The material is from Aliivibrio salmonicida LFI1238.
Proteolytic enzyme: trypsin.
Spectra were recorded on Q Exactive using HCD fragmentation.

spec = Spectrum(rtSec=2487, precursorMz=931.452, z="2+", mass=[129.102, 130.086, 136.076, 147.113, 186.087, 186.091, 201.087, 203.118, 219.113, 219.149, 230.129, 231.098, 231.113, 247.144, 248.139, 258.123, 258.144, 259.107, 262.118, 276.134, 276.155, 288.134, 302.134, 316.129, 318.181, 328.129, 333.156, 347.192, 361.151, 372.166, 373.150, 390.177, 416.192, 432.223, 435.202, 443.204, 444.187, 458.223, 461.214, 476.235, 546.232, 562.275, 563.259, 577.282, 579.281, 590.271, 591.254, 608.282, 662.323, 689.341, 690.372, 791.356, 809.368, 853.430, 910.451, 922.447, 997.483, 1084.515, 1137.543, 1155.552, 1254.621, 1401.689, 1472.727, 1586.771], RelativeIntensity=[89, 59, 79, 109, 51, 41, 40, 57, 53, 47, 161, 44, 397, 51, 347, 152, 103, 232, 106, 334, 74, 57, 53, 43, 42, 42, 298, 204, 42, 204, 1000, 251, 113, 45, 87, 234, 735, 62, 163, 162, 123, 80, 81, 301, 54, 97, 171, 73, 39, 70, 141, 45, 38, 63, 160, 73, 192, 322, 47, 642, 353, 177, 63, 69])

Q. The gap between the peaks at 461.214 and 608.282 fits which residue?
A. The gap is 147.068, which matches phenylalanine (F), residue mass 147.068.

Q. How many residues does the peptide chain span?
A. 17 residues long.

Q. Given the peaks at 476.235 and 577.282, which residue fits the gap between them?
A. Measured gap 101.047 versus residue mass 101.048: a match to threonine (T).

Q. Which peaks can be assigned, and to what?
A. b3-NH3 373.15, b4-NH3 444.19, y11 1155.55, y12 1254.62, a2 248.14, b2 276.13, y10 1084.52, y5 577.28, FNA internal 333.16, b3 390.18, b4-H2O 443.20, b2-NH3 259.11, b3-H2O 372.17, y3 347.19, y9 997.48, y13 1401.69, b5-NH3 591.25, b4 461.21, y4 476.24, y8 910.45, b2-H2O 258.12, y6 690.37, y1 147.11, FN internal 262.12, y2-H2O 258.14, b5-H2O 590.27, y1-H2O 129.10, imm(Y) 136.08, y2 276.16, b5 608.28, precursor-H2O^2+ 922.45, b6-H2O 689.34, y7 853.43, y14 1472.73, y4-H2O 458.22, y1-NH3 130.09, TEA internal 302.13, AF internal 219.11, NA internal 186.09, FV internal 247.14, y11-H2O 1137.54, FV-CO internal 219.15, NAFV internal 432.22, TE internal 231.10, AFV internal 318.18, EA internal 201.09

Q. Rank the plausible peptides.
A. QFNAFVASSGYLTEAEK (almost certain)

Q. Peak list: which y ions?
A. y1, y2, y3, y4, y5, y6, y7, y8, y9, y10, y11, y12, y13 and y14.

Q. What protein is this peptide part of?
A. Exported protein (VSAL_II0821, B6ES89), residues 439 to 455.

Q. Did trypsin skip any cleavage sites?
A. No, none.